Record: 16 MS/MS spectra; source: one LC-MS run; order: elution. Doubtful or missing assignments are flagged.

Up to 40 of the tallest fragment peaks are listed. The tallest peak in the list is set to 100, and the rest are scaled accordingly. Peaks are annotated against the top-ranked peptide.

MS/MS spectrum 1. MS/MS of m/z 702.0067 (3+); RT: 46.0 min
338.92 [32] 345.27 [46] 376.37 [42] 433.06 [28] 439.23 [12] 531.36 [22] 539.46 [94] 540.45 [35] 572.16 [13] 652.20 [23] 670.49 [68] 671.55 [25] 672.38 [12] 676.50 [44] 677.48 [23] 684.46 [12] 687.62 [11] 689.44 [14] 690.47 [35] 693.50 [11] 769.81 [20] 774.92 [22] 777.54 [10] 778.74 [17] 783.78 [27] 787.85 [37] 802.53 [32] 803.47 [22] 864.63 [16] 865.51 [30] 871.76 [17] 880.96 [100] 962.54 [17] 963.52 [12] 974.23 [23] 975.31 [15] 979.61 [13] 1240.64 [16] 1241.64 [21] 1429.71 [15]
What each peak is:
mz,ion
539.46,y(2)
345.27,b(1)
676.50,y(3)
376.37,y(1)
787.85,y(11)^2
540.45,y(2)+i
338.92,y(3)^2
802.53,b(6)
433.06,y(5)^2
783.78,b(12)^2
677.48,y(3)+i
652.20,y(8)^2
531.36,b(3)
962.54,b(7)
1240.64,b(9)
864.63,y(5)
689.44,b(5)
979.61,y(6)
572.16,y(7)^2
963.52,b(7)+i
777.54,y(4)
Rank 1: [+229.1629]-N[+0.9840]ADGTIC[+57.0215]YDSTHYK[+229.1629]
How sure: 0.85
PTMs: a TMT 6/10/11-plex tag on the N-terminus, deamidation on N1, carbamidomethylation on C7 and a TMT 6/10/11-plex tag on K14
Elemental formula: C85[13C]8H140N20[15N]2O31S
Calculated monoisotopic mass: 2102.9985 Da
Explained intensity: 55%
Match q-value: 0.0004
Source protein: Aldo-keto reductase family 1 member A1 (AKR1A1, P14550)

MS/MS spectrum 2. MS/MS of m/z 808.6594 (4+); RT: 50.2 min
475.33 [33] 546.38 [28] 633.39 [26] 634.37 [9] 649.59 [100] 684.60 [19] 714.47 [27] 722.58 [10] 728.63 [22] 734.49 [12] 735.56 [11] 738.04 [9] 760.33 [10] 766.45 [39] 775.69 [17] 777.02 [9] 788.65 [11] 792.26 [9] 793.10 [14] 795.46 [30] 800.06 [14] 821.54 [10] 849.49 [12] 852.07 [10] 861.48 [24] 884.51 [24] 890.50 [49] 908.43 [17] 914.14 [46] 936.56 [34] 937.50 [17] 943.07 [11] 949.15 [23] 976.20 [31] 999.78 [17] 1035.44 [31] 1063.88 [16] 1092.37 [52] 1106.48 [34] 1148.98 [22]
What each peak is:
mz,ion
649.59,b(8)^2
1092.37,b(18)^2
936.56,y(9)
1106.48,y(11)
475.33,y(4)
1035.44,b(16)^2
546.38,y(5)
714.47,b(5)
633.39,y(6)
949.15,b(14)^2
1148.98,b(19)^2
999.78,b(15)^2
937.50,y(9)+i
1063.88,b(17)^2
734.49,y(7)
849.49,y(8)
634.37,y(6)+i
Rank 1: [+229.1629]-VNEAAPEK[+229.1629]PQDDSGTAGGISS[+27.9949]TSASVNR
How sure: 0.15
Could also be: [+229.1629]-VNEAAPEK[+229.1629]PQDDSGTAGGIS[+27.9949]STSASVNR (0.10)

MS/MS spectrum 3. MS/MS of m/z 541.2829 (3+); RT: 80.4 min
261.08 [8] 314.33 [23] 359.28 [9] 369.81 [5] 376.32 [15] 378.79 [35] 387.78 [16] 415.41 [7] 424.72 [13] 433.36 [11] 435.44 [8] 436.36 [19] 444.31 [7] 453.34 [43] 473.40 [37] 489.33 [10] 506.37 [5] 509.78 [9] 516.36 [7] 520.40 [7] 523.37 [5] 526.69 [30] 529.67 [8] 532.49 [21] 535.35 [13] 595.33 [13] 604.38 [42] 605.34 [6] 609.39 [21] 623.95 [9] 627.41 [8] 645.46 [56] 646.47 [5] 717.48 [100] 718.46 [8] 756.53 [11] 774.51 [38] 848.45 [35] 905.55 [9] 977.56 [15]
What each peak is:
mz,ion
717.48,b(5)
645.46,y(4)
453.34,y(6)^2
604.38,b(4)
774.51,y(5)
473.40,b(3)
378.79,y(5)-H2O^2
848.45,b(6)
387.78,y(5)^2
376.32,y(1)
977.56,b(7)
535.35,precursor-H2O^3
595.33,b(9)^2
424.72,b(6)^2
756.53,y(5)-H2O
433.36,y(2)
489.33,b(7)^2
509.78,y(7)^2
359.28,b(5)^2 or y(1)-NH3
623.95,b(10)^2
905.55,y(6)
627.41,y(4)-H2O
718.46,b(5)+i
516.36,y(3)
444.31,y(6)-H2O^2
415.41,y(2)-H2O
605.34,b(4)+i
646.47,y(4)+i
Rank 1: [+229.1629]-GDAMIMEET[-18.0106]GK[+229.1629]
How sure: 0.75
Could also be: [+229.1629]-GDAMIMEE[-18.0106]TGK[+229.1629] (0.15)
Source protein: Proliferation-associated protein 2G4 (PA2G4, Q9UQ80)

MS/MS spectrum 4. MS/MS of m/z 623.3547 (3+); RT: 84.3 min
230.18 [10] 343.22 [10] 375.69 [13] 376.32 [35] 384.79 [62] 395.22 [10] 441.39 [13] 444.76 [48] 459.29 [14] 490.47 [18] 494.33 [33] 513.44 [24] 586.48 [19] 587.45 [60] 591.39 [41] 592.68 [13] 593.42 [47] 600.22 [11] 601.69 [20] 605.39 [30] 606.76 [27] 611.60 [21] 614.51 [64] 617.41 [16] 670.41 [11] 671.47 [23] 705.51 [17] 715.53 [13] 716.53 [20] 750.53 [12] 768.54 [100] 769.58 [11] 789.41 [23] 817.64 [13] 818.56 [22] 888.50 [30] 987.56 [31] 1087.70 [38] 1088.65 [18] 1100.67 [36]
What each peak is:
mz,ion
768.54,y(5)
614.51,y(3)
384.79,y(5)^2
444.76,b(6)^2
1100.67,b(8)
376.32,y(1)
494.33,b(7)^2
987.56,b(7)
888.50,b(6)
513.44,y(2)
671.47,y(4)
789.41,b(5)
705.51,y(11)^2
617.41,precursor-H2O^3
459.29,b(2)
441.39,y(6)^2
750.53,y(5)-H2O
769.58,y(5)+i
395.22,b(5)^2
230.18,b(2)^2
Rank 1: [+229.1629]-NN[+0.9840]GC[+57.0215]LVVLPGTHK[+229.1629]
How sure: 0.90
Could also be: [+229.1629]-N[+0.9840]NGC[+57.0215]LVVLPGTHK[+229.1629] (0.05)
PTMs: a TMT 6/10/11-plex tag on the N-terminus, deamidation on N2, carbamidomethylation on C4 and a TMT 6/10/11-plex tag on K13
Elemental formula: C76[13C]8H140N20[15N]2O23S
Calculated monoisotopic mass: 1867.0391 Da
Explained intensity: 57%
Source protein: Phytanoyl-CoA dioxygenase, peroxisomal (PHYH, O14832)

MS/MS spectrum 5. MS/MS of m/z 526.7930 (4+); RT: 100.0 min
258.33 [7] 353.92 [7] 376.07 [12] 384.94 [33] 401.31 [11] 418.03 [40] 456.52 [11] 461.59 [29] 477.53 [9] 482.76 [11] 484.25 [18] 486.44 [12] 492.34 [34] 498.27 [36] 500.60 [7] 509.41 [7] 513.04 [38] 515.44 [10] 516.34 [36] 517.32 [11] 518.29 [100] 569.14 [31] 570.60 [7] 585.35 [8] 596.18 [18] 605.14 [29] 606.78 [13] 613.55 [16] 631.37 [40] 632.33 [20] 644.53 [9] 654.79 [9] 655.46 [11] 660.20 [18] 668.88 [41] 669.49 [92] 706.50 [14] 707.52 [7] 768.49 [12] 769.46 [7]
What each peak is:
mz,ion
668.88,b(9)^2
631.37,y(5)
513.04,b(6)^2
516.34,y(4)
492.34,y(8)^2
384.94,y(6)^2
605.14,b(8)^2
632.33,y(5)+i
768.49,y(6)
401.31,y(3)
517.32,y(4)+i
456.52,b(5)^2
515.44,b(2)
769.46,y(6)+i
258.33,b(2)^2
Rank 1: [+229.1629]-REPWLLPSQHN[+0.9840]DIIR
How sure: 0.95
PTMs: a TMT 6/10/11-plex tag on the N-terminus and deamidation on N11
Elemental formula: C92[13C]4H151N26[15N]O26
Calculated monoisotopic mass: 2103.1428 Da
Explained intensity: 39%
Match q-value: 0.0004
Source protein: Neutral alpha-glucosidase AB (GANAB, Q14697)

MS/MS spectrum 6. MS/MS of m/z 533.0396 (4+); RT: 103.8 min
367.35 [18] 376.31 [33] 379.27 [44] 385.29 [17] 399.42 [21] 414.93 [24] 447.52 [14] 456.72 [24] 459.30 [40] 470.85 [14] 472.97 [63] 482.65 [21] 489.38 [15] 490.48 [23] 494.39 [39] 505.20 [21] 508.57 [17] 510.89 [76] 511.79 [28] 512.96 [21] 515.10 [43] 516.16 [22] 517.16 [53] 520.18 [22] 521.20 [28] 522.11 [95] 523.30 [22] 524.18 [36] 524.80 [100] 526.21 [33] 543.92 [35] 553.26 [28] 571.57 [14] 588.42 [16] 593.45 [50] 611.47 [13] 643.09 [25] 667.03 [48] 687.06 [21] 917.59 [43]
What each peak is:
mz,ion
472.97,b(5)^2 or y(2)
593.45,y(9)^2
667.03,y(10)^2
379.27,y(5)^2
494.39,y(7)^2
543.92,y(8)^2
376.31,y(1)
553.26,b(2)
687.06,b(9)^2
399.42,b(4)^2
367.35,b(1)
588.42,y(13)^3
611.47,y(3)-H2O
Rank 1: [+229.1629]-HWPFM[+15.9949]VVN[+0.9840]DAGRPK[+229.1629]
How sure: 0.90
PTMs: a TMT 6/10/11-plex tag on the N-terminus, oxidation on M5, deamidation on N8 and a TMT 6/10/11-plex tag on K14
Elemental formula: C92[13C]8H151N23[15N]2O24S
Calculated monoisotopic mass: 2128.1294 Da
Explained intensity: 33%
Source protein: Heat shock cognate 71 kDa protein (HSPA8, P11142)

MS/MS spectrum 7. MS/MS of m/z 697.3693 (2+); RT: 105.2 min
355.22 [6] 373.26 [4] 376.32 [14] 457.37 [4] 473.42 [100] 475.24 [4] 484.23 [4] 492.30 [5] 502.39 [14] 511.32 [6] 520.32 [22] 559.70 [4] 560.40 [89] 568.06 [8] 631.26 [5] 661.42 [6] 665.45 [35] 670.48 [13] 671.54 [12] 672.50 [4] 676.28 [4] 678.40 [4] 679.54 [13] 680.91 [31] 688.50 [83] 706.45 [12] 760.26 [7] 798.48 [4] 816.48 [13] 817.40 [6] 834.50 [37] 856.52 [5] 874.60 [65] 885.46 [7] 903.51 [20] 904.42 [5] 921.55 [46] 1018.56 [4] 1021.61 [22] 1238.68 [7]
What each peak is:
mz,ion
473.42,y(2)
560.40,y(3)
874.60,y(5)
921.55,b(8)
834.50,b(7)
1021.61,y(6)
520.32,b(5)
903.51,b(8)-H2O
376.32,y(1)
502.39,b(5)-H2O or y(6)-H2O^2
816.48,b(7)-H2O
670.48,y(4)-H2O
706.45,b(6)
568.06,y(7)^2
511.32,y(6)^2
355.22,b(4)-H2O
856.52,y(5)-H2O
492.30,a(5)
678.40,a(6)
373.26,b(4)
1018.56,b(9)
Rank 1: DGSLFWQSPK[+229.1629]
How sure: 0.99
PTMs: a TMT 6/10/11-plex tag on K10
Elemental formula: C62[13C]4H97N14[15N]O18
Calculated monoisotopic mass: 1392.7241 Da
Explained intensity: 68%
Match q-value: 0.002
Source protein: Ubiquitin-like modifier-activating enzyme 6 (UBA6, A0AVT1)

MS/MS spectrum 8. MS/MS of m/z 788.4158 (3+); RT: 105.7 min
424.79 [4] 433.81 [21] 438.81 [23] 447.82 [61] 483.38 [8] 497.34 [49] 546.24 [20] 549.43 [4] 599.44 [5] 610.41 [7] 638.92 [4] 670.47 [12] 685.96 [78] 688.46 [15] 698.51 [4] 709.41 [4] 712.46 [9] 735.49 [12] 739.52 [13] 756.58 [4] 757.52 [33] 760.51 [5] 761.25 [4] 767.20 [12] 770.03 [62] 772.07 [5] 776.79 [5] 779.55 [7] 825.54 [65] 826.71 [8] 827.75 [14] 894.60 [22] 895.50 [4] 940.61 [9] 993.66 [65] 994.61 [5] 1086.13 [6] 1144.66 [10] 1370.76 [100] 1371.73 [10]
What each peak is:
mz,ion
1370.76,y(14)
685.96,y(14)^2
993.66,b(8)
825.54,y(9)
770.03,b(13)^2
447.82,b(7)^2
497.34,b(8)^2
757.52,b(6)
438.81,b(7)-H2O^2
894.60,b(7)
739.52,b(6)-H2O
735.49,y(15)^2
670.47,b(5)
1371.73,y(14)+i
1144.66,y(12)
940.61,y(10)
712.46,b(12)^2
826.71,y(9)+i
1086.13,b(21)-H2O^2
994.61,b(8)+i
599.44,b(4)
638.92,b(11)^2
895.50,b(7)+i
Rank 1: [+229.1629]-LQGAASHVPEGFDPTGPAGLGR
How sure: 0.90
PTMs: a TMT 6/10/11-plex tag on the N-terminus
Elemental formula: C101[13C]4H164N29[15N]O32
Calculated monoisotopic mass: 2362.2232 Da
Explained intensity: 83%
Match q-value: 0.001
Source protein: Histone-lysine N-methyltransferase EHMT1 (EHMT1, Q9H9B1)

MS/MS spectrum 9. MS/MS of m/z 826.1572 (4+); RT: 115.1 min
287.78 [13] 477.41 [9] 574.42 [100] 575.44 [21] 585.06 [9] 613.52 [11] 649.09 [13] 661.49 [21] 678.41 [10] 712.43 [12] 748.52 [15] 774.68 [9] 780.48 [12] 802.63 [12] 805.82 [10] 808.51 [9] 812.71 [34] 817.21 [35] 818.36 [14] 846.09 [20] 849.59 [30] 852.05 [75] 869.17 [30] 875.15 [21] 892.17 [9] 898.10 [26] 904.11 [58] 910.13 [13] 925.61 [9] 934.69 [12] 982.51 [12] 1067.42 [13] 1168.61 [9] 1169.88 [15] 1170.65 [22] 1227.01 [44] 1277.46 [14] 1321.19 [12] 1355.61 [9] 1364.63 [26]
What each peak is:
mz,ion
574.42,y(3)
1227.01,b(21)^2
849.59,y(6)
869.17,b(15)-H2O^2 or y(23)-H2O^3
661.49,y(4)
875.15,y(23)^3
575.44,y(3)+i
748.52,y(5)
1277.46,b(22)^2
649.09,b(10)^2
1067.42,y(19)^2
287.78,y(3)^2
982.51,b(7)
802.63,y(13)^2
934.69,b(16)^2
613.52,b(9)^2
678.41,b(4)
477.41,y(2)
925.61,b(16)-H2O^2 or b(6)
585.06,b(8)^2
1168.61,b(8)
Rank 1: [+229.1629]-GEVYSC[+57.0215]GWGADGQTGLGHYNITSSPTK[+229.1629] picked at isotope +1
How sure: 0.70
Could also be: [+229.1629]-GEVYSC[+57.0215]GWGADGQTGLGHYN[+0.9840]ITSSPTK[+229.1629] (0.15)
Source protein: RCC1-like G exchanging factor-like protein (RCC1L, Q96I51)

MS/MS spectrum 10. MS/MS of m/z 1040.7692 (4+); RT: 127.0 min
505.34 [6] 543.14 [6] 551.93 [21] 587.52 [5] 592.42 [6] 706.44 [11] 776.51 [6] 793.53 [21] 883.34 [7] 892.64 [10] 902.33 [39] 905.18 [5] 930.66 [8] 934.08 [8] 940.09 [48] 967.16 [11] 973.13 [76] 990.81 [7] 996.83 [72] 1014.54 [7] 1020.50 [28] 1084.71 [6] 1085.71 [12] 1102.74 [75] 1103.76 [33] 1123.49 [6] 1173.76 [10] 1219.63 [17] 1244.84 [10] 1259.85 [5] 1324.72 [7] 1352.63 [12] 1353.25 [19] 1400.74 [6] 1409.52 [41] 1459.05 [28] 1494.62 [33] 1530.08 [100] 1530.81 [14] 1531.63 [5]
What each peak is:
mz,ion
1530.08,b(28)^2
1102.74,y(8)
1409.52,b(25)^2
1103.76,y(8)+i
1494.62,b(27)^2
1459.05,b(26)^2
551.93,y(8)^2
793.53,y(5)
1352.63,b(24)^2
1085.71,y(8)-NH3
706.44,y(4)
1244.84,y(10)
1173.76,y(9)
892.64,y(6)
1084.71,y(8)-H2O
505.34,y(2)
592.42,y(3)
1259.85,b(22)^2
587.52,y(9)^2
Rank 1: [+229.1629]-SSDTSSTSPLNSSASQEELHQDEGLVAAPIVSNSEK[+229.1629]
How sure: 0.90
PTMs: a TMT 6/10/11-plex tag on the N-terminus and a TMT 6/10/11-plex tag on K36
Elemental formula: C167[13C]8H285N45[15N]2O69
Calculated monoisotopic mass: 4159.0446 Da
Explained intensity: 53%
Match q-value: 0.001
Source protein: Zinc finger protein 318 (ZNF318, Q5VUA4)

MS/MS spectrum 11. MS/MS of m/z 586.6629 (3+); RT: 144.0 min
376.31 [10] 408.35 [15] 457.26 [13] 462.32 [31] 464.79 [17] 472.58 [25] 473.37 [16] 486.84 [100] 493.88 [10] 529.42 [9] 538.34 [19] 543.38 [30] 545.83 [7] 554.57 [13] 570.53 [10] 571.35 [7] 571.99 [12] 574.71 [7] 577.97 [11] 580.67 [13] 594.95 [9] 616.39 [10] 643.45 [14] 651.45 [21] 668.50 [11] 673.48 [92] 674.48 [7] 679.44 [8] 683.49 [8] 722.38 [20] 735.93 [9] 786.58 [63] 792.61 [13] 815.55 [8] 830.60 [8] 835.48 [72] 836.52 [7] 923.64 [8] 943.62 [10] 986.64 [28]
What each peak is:
mz,ion
486.84,b(6)^2
673.48,y(6)
835.48,b(5)
786.58,y(7)
462.32,y(8)^2
543.38,b(7)^2
651.45,b(3)
722.38,b(4)
554.57,y(10)^2
792.61,b(12)^2
580.67,precursor-H2O^3
571.99,b(8)^2
616.39,y(5)
735.93,b(11)^2
529.42,y(4)
683.49,y(12)^2
679.44,b(10)^2
923.64,y(8)
836.52,b(5)+i
Rank 1: [+229.1629]-YQ[+0.9840]EALHLGSQLLR
How sure: 0.95
PTMs: a TMT 6/10/11-plex tag on the N-terminus and deamidation on Q2
Elemental formula: C76[13C]4H129N20[15N]O23
Calculated monoisotopic mass: 1756.9675 Da
Explained intensity: 68%
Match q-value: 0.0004
Source protein: 26S proteasome non-ATPase regulatory subunit 11 (PSMD11, O00231)

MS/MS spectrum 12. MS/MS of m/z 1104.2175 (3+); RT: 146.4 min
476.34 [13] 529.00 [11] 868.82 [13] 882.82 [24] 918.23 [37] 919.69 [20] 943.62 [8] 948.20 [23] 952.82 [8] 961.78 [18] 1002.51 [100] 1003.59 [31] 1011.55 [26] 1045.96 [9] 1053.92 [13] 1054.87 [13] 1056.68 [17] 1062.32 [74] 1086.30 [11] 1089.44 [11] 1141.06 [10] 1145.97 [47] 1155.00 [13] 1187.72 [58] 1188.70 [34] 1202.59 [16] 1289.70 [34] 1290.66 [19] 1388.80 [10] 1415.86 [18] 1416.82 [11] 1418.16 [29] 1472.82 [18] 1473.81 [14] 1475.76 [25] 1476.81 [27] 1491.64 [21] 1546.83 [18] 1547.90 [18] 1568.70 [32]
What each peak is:
mz,ion
1002.51,y(9)
1062.32,y(21)^2
1187.72,b(9)
918.23,b(16)^2
1188.70,b(9)+i
1289.70,y(12)
1568.70,b(29)^2
1003.59,y(9)+i
1418.16,y(28)^2
1476.81,y(14)+i
1475.76,y(14)
882.82,b(15)^2
948.20,y(19)^2
1491.64,y(29)^2
919.69,y(18)^2
1290.66,y(12)+i
1415.86,b(11)
1472.82,b(12)
1547.90,y(15)+i
1546.83,y(15)
961.78,b(17)^2
1056.68,b(8)
1202.59,y(11)
1473.81,b(12)+i
1155.00,b(21)^2
476.34,b(2)
1054.87,b(19)^2
1416.82,b(11)+i
529.00,b(8)^2
1388.80,y(13)
943.62,b(7)
Rank 1: [+229.1629]-VFPQAGNLMPMGPGHASVSSLPTNSGQQDR picked at isotope +1
How sure: 0.90
PTMs: a TMT 6/10/11-plex tag on the N-terminus
Elemental formula: C138[13C]4H226N41[15N]O45S2
Calculated monoisotopic mass: 3308.6233 Da
Explained intensity: 84%
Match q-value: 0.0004
Source protein: Mastermind-like protein 1 (MAML1, Q92585)

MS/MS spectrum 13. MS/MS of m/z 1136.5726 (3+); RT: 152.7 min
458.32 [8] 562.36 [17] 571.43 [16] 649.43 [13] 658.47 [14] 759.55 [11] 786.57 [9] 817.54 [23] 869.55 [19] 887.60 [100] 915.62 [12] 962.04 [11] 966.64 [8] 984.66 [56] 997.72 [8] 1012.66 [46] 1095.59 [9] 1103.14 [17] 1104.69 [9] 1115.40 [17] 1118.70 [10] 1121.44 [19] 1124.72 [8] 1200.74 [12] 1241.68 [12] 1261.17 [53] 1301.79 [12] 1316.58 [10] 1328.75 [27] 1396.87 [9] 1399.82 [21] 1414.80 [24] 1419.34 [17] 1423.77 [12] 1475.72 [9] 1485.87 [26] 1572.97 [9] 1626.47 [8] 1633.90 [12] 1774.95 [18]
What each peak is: none
Rank 1: no reliable match

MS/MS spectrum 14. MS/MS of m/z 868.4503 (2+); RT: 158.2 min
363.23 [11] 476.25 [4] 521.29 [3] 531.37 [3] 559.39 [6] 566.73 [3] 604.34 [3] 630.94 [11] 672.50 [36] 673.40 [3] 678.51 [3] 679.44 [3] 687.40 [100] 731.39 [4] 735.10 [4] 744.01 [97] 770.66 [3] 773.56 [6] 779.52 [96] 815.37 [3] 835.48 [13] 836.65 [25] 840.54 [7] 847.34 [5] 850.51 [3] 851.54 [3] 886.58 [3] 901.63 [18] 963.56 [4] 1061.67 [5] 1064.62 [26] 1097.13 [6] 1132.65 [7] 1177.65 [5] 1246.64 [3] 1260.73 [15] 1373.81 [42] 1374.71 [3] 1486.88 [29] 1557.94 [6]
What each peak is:
mz,ion
1373.81,b(10)
672.50,b(4)
1486.88,b(11)
1064.62,y(9)
901.63,b(6)
1260.73,b(9)
835.48,y(7)
363.23,y(3)
1132.65,b(8)
559.39,b(3)
1557.94,b(12)
773.56,b(5)
1061.67,b(7)
1177.65,y(10)
476.25,y(4)
963.56,y(8)
673.40,b(4)+i
604.34,y(5)
531.37,a(3)
Rank 1: [+229.1629]-DTLITQC[+57.0215]AQILAC[+57.0215]
How sure: 0.99
PTMs: a TMT 6/10/11-plex tag on the N-terminus, carbamidomethylation on C7 and carbamidomethylation on C13
Elemental formula: C70[13C]4H127N18[15N]O24S2
Calculated monoisotopic mass: 1734.8847 Da
Explained intensity: 38%
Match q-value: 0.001
Source protein: Protein transport protein Sec24C (SEC24C, P53992)

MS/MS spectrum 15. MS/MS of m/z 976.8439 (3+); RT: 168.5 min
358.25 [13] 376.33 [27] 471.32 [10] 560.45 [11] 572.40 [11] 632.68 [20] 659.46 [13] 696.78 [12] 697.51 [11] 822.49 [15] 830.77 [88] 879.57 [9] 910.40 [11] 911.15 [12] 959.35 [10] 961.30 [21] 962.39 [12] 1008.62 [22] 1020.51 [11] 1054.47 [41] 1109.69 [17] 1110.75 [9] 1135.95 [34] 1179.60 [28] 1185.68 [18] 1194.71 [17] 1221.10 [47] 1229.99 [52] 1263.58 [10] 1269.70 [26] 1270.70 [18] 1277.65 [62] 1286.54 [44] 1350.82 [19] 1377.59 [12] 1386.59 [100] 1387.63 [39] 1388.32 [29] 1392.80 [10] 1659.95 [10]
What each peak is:
mz,ion
376.33,y(1)
632.68,b(10)^2 or y(9)^2
1350.82,b(11)
358.25,y(1)-H2O
560.45,y(3)
697.51,y(4)
1263.58,b(10) or y(9)
1392.80,y(10)
879.57,y(6)
Rank 1: [+229.1629]-EDSSVASSDRSSVEREVAE[-18.0106]HLAK[+229.1629]
How sure: 0.15
Could also be: [+229.1629]-EDSSVASSDRSSVE[-18.0106]REVAEHLAK[+229.1629] (0.10); [+229.1629]-EDSSVASSDRSSVERE[-18.0106]VAEHLAK[+229.1629] (0.05)

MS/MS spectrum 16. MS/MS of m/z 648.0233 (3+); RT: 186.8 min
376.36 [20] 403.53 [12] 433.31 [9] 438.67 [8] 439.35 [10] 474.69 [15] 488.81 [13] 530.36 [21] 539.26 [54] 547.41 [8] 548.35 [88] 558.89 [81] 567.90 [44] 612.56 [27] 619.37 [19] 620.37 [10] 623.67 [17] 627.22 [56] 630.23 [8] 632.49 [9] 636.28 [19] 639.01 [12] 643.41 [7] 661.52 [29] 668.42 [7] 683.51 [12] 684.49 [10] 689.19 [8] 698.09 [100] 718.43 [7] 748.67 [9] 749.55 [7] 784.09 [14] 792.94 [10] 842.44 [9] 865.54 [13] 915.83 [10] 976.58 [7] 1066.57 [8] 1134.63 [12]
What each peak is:
mz,ion
698.09,b(10)^2
548.35,y(3)
558.89,b(8)-H2O^2
539.26,b(7)^2
567.90,b(8)^2
661.52,y(4)
530.36,y(3)-H2O or b(7)-H2O^2
376.36,y(1)
619.37,b(3)-NH3
636.28,b(3)
784.09,b(12)^2
865.54,y(6)
488.81,b(6)^2
1134.63,b(8)
620.37,b(3)-NH3+i
632.49,b(9)-H2O^2
433.31,y(2)
689.19,b(10)-H2O^2
976.58,b(6)
643.41,y(4)-H2O
Rank 1: [+229.1629]-M[+15.9949]MQINLTGFLN[+0.9840]GK[+229.1629]
How sure: 0.60
Could also be: [+229.1629]-MM[+15.9949]QINLTGFLN[+0.9840]GK[+229.1629] (0.35)
Source protein: Serine/arginine repetitive matrix protein 1 (SRRM1, Q8IYB3)

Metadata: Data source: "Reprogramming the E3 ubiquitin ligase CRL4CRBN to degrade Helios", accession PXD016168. Organism: Homo sapiens. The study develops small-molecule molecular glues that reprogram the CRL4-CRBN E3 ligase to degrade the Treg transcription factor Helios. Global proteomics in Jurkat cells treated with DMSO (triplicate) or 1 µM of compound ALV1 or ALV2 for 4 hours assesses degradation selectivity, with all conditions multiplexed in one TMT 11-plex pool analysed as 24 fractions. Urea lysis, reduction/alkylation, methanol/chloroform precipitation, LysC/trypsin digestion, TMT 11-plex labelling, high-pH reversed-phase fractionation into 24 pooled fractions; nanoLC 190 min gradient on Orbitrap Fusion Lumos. Sample conditions: run type: fraction series; strain: Jurkat; material: cells; health: T-cell acute lymphoblastic leukemia cell line; time: 4 hours; tmt channels: vehicle (DMSO) x3, ALV1 1 µM, ALV2 1 µM; fraction: 12. Digestion of the proteins employed trypsin. Spectra were recorded on Orbitrap Fusion Lumos using CID fragmentation. Fragment m/z values are accurate only to about 0.5.